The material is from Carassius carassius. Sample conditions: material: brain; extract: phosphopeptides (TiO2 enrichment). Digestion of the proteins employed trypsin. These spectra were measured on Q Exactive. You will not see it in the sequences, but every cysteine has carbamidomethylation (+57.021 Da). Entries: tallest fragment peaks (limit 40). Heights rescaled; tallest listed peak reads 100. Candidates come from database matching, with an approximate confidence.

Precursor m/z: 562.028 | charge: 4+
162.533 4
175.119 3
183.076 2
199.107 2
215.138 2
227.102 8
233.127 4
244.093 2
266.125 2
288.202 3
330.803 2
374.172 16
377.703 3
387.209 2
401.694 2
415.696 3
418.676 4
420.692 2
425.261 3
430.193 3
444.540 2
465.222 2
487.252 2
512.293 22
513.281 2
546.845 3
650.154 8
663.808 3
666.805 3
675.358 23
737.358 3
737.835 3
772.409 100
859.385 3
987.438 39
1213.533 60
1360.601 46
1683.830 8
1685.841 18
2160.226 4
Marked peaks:
175.119  y(1) +R
288.202  y(2) +L
425.261  y(3) +H
512.293  y(4) +S
675.358  y(5) +Y
772.409  y(6) +P
465.222  b(4)
859.385  b(7) +QHE
430.193  b(7)^2+
987.438  b(8) +Q
1213.533  b(10) +PE
1360.601  b(11) +F
377.703  y(6)-H2O^2+
183.076  b(2)-NH3
199.107  int PE-CO
227.102  int PE
266.125  int QH
374.172  int PEF
487.252  int PEFI
Call: AQQHQHEQPEFIPYSHLR, 99%
Chemical formula: C100H145N31O29; Calculated mass: 2244.0824 Da; Bond coverage: 11 of 17; Measured neutral mass: 2244.083 Da; Order not shown by the fragments: A1-H4, Q5-E7, P9-E10